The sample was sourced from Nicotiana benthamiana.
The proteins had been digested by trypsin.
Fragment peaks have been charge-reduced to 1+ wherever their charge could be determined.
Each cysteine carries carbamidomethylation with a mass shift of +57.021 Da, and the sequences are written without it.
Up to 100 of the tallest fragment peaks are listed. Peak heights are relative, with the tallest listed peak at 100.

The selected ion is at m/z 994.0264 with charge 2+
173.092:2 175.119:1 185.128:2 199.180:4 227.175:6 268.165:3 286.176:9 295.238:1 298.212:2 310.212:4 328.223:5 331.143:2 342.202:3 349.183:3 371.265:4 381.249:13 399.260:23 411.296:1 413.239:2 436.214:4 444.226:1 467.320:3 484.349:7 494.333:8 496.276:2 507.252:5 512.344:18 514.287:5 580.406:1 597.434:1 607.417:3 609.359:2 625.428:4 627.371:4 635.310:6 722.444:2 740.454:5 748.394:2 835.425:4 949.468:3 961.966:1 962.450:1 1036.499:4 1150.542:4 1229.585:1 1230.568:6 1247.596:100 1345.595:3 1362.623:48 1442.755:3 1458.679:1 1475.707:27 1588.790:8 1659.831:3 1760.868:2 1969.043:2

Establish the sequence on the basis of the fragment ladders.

The precursor appears at m/z 994.0264 with charge 2+; its neutral mass is 1986.038 Da.

y series, C-terminal residue first, counted from water plus a proton (19.018):
y1 175.119: +156.101 = R
y3 349.183: +174.064 = possibly S + S
y4 436.214: +87.031 = S
y5 507.252: +71.038 = A
y6 635.310: +128.058 = Q
y7 748.394: +113.084 = L/I
y8 835.425: +87.031 = S
y9 949.468: +114.043 = N
y10 1036.499: +87.031 = S
y11 1150.542: +114.043 = N
y12 1247.596: +97.054 = P
y13 1362.623: +115.027 = D
y14 1475.707: +113.084 = L/I
y15 1588.790: +113.083 = L/I
y16 1659.831: +71.041 = A
y17 1760.868: +101.037 = T
From the final y ion to the full peptide (MH+): 226.18 = possibly L/I + L/I

b series, read from the N-terminus, beginning at a proton (1.007):
b2 227.175: +226.168 = possibly L/I + L/I
b3 328.223: +101.048 = T
b4 399.260: +71.037 = A
b5 512.344: +113.084 = L/I
b6 625.428: +113.084 = L/I
b7 740.454: +115.026 = D

So far the sequence reads {226.168}TALLDPNSNSLQAS{174.064}R, with masses in place of the unread parts. L = Leu or Ile.

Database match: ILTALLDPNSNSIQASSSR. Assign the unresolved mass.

226.168 = IL (calculated 226.168)
174.064 = SS (calculated 174.064)
The peptide's calculated mass is 1986.038 Da.

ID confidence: 0.99
Ion assignments:
y12: 1247.596
y13: 1362.623
y14: 1475.707
b4: 399.260
b5: 512.344
b4-H2O: 381.249
LTA internal: 286.176
b5-H2O: 494.333
y15: 1588.790
a5: 484.349
b2: 227.175
y6: 635.310
y12-NH3: 1230.568
b7: 740.454
b3: 328.223
y5: 507.252
b6: 625.428
y4: 436.214
a4: 371.265
a2: 199.180
b3-H2O: 310.212
y10: 1036.499
y11: 1150.542
y8: 835.425
b6-H2O: 607.417
LLD internal: 342.202
LTA-H2O internal: 268.165
y9: 949.468
y16: 1659.831
y13-NH3: 1345.595
y3: 349.183
b7-H2O: 722.444
TA internal: 173.092
y7: 748.394
ALLD internal: 413.239
ALL internal: 298.212
y17: 1760.868
AL internal: 185.128
y1: 175.119
y14-NH3: 1458.679
y12-H2O: 1229.585
a6: 597.434